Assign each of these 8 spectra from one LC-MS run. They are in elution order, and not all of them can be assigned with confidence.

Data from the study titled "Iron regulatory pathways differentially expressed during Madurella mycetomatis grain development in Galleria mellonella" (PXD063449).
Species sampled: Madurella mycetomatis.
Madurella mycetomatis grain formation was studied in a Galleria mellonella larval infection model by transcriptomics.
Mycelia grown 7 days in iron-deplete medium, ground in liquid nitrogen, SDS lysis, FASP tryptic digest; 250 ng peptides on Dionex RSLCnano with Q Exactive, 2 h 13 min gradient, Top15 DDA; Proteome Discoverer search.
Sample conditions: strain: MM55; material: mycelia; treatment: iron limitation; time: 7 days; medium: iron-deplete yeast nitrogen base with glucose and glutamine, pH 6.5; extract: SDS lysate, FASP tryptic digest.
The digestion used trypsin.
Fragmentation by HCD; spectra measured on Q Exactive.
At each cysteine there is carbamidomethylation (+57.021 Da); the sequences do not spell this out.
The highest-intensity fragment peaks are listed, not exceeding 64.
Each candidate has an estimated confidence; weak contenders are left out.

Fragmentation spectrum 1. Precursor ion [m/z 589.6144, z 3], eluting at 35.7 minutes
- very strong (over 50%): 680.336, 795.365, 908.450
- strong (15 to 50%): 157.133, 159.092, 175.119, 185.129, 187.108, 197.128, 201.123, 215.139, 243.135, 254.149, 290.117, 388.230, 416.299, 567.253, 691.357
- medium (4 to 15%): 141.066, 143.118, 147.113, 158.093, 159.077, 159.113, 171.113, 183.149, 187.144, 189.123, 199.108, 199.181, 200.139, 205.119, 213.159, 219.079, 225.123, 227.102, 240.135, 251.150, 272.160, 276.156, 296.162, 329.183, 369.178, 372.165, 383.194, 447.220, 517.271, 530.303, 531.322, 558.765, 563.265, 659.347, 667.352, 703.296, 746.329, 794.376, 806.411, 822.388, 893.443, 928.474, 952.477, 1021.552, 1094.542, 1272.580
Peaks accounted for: 147.113 y1; 416.299 y3; 531.322 y4; 691.357 y5; 822.388 y6; 893.443 y7; 447.220 y7++; 1272.580 y10; 171.113 b2; 200.139 y3-NH3++; 143.118 a2
First choice: AVPPETYDAMCDLRK as its M+1 isotope (0.90)
Molecular formula: C75H120N20O25S2; Monoisotopic mass: 1764.8175 Da; Neutral mass: 1765.821 Da (M+1 peak); Residues the ladder does not order: A1-V2, P3-E5, T6-D8, L13-R14

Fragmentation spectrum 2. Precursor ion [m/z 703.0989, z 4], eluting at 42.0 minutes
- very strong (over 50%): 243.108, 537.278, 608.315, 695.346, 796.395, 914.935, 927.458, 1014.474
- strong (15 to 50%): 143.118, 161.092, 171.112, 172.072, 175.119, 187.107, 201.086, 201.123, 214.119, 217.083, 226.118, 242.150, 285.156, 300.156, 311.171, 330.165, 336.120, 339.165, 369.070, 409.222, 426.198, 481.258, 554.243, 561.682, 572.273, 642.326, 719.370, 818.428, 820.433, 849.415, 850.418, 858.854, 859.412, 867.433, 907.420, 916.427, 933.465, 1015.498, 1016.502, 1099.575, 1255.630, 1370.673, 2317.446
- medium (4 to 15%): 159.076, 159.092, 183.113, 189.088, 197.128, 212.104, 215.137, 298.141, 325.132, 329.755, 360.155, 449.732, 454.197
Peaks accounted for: 175.119 y1; 409.222 y3; 537.278 y4; 608.315 y5; 695.346 y6; 796.395 y7; 867.433 y8; 171.112 b2; 300.156 b3; 642.326 b6; 927.458 b9; 1014.474 b10; 1255.630 b12; 914.935 b17++; 849.415 y8-H2O; 143.118 a2; 159.076 internal-SA; 161.092 internal-TS-CO; 183.113 internal-SL-H2O; 189.088 internal-TS; 201.086 internal-AE; 201.123 internal-SL; 217.083 internal-TD; 242.150 internal-LQ; 243.108 internal-QN; 850.418 y8-H2O isotope
First choice: VAERGEGLDSLQNKTDDLATSAQSFR as its M+1 isotope (0.99)
Molecular formula: C116H190N36O45; Monoisotopic mass: 2807.3686 Da; Neutral mass: 2808.366 Da (M+1 peak); Residues the ladder does not order: V1-A2, R4-E6, G7-D9, L11-Q12, N13-D17, S24-F25

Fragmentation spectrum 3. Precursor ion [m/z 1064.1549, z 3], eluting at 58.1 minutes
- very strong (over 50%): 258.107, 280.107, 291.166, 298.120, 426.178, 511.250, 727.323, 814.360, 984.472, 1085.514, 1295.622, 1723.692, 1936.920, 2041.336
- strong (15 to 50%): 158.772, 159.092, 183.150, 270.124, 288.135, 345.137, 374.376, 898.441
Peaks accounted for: 291.166 y3; 511.250 y5; 727.323 y7; 814.360 y8; 984.472 y10; 1085.514 y11; 298.120 b2-H2O; 426.178 b3-H2O; 288.135 a2; 258.107 internal-QE; 159.092 Imm-W
First choice: EWQEATNEYLKGQN[Deamidated]SDPLTGISSEGYSGK as its M+1 isotope (0.25) / EWQEATN[Deamidated]EYLKGQNSDPLTGISSEGYSGK as its M+1 isotope (0.25) / EWQEATNEYLKGQ[Deamidated]NSDPLTGISSEGYSGK as its M+1 isotope (0.05)
Neutral mass: 3189.443 Da (M+1 peak)

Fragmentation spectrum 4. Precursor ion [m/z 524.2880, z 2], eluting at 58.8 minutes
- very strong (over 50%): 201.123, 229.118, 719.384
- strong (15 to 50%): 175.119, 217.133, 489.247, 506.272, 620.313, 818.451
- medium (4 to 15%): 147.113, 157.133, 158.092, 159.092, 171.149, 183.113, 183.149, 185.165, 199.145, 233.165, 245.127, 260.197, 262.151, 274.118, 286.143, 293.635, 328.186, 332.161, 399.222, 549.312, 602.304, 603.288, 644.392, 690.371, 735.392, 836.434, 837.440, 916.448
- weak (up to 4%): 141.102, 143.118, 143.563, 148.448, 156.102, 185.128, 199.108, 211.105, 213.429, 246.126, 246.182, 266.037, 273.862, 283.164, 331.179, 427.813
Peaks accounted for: 175.119 y1; 262.151 y2; 506.272 y4; 620.313 y5; 719.384 y6; 818.451 y7; 229.118 b2; 328.186 b3; 158.092 y1-NH3; 245.127 y2-NH3; 489.247 y4-NH3; 602.304 y5-H2O; 603.288 y5-NH3; 211.105 b2-H2O; 201.123 a2; 171.149 internal-VV-CO; 199.145 internal-VV; 332.161 internal-PFS
First choice: DLVVNPFSR as its M+1 isotope (0.99)
Molecular formula: C47H75N13O14; Monoisotopic mass: 1045.5556 Da; Neutral mass: 1046.561 Da (M+1 peak); Residues the ladder does not order: D1-L2, P6-F7

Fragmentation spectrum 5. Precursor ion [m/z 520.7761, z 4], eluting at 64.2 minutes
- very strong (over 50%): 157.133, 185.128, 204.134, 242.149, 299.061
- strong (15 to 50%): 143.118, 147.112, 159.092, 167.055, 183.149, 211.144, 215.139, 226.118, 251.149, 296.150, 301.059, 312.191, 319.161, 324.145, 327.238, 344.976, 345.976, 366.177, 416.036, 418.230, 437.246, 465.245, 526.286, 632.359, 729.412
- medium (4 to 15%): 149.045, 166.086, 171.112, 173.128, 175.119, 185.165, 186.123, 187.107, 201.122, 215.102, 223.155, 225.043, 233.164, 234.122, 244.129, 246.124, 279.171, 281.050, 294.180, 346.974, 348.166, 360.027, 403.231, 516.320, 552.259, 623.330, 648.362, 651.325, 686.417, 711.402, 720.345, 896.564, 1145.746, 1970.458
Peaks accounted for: 147.112 y1; 204.134 y2; 319.161 y3; 418.230 y4; 632.359 y6; 729.412 y7; 623.330 y11++; 185.128 b2; 186.123 y2-H2O; 187.107 y2-NH3; 711.402 y7-H2O; 157.133 a2; 294.180 internal-PIT-H2O; 312.191 internal-PIT; 366.177 internal-DLH; 465.245 internal-VDLH; 526.286 internal-PITVN[Deamidated]; 552.259 internal-DLHW; 159.092 Imm-W
First choice: ALVDLHWSWDKPITVN[Deamidated]GK (0.90)
Molecular formula: C97H146N24O27; Monoisotopic mass: 2079.0789 Da; Neutral mass: 2079.075 Da; Residues the ladder does not order: A1-L2, V3-W7, S8-K11, I13-T14

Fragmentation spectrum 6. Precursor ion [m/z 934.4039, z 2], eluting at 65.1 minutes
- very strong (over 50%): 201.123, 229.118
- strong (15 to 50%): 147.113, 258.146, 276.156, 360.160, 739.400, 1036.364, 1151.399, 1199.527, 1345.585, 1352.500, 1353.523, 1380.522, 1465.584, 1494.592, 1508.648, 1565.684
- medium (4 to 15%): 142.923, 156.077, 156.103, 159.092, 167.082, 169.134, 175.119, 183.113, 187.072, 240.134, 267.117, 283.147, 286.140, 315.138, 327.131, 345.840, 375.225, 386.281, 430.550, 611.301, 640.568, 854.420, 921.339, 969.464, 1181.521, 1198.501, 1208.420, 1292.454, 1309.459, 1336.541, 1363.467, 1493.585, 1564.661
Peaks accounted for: 147.113 y1; 276.156 y2; 375.225 y3; 1198.501 y11; 1345.585 y12; 1508.648 y13; 229.118 b2; 360.160 b3; 921.339 b7; 1036.364 b8; 1151.399 b9; 1208.420 b10; 1309.459 b11; 1380.522 b12; 1493.585 b13; 258.146 y2-H2O; 1292.454 b11-NH3; 1363.467 b12-NH3; 201.123 a2; 1352.500 a12; 1465.584 a13; 1494.592 b13 isotope
First choice: DIMYFNDDDGTALVEK + a sodium ion in place of a proton (+21.982 Da) (site open) (0.90)
Neutral mass: 1866.793 Da

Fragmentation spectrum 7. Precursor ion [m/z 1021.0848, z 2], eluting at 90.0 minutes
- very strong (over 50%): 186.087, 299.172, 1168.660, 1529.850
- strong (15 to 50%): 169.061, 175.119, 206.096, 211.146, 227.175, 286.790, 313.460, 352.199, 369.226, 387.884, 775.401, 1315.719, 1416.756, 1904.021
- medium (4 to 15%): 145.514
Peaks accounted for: 175.119 y1; 369.226 y3; 1168.660 y11; 1315.719 y12; 1416.756 y13; 1529.850 y14; 186.087 b2; 299.172 b3; 352.199 y3-NH3; 169.061 b2-NH3; 211.146 internal-PL; 227.175 internal-IL
First choice: GQILVITFPLVGNYGVPPR as its M+1 isotope (0.90)
Molecular formula: C97H154N24O24; Monoisotopic mass: 2039.1568 Da; Neutral mass: 2040.155 Da (M+1 peak); Residues the ladder does not order: G1-Q2, L4-V5, P9-V16

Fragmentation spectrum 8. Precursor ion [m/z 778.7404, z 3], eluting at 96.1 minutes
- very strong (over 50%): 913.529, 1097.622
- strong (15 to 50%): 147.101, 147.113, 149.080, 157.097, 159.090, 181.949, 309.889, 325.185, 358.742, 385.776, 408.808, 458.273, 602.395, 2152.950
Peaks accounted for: 147.113 y1; 602.395 y6; 913.529 y9; 1097.622 y11
First choice: NLNN[Deamidated]AFAYDLVPSPDVLSAALK as its M+1 isotope (0.20) / NLN[Deamidated]NAFAYDLVPSPDVLSAALK as its M+1 isotope (0.20) / N[Deamidated]LNNAFAYDLVPSPDVLSAALK as its M+1 isotope (0.15)
Neutral mass: 2333.199 Da (M+1 peak)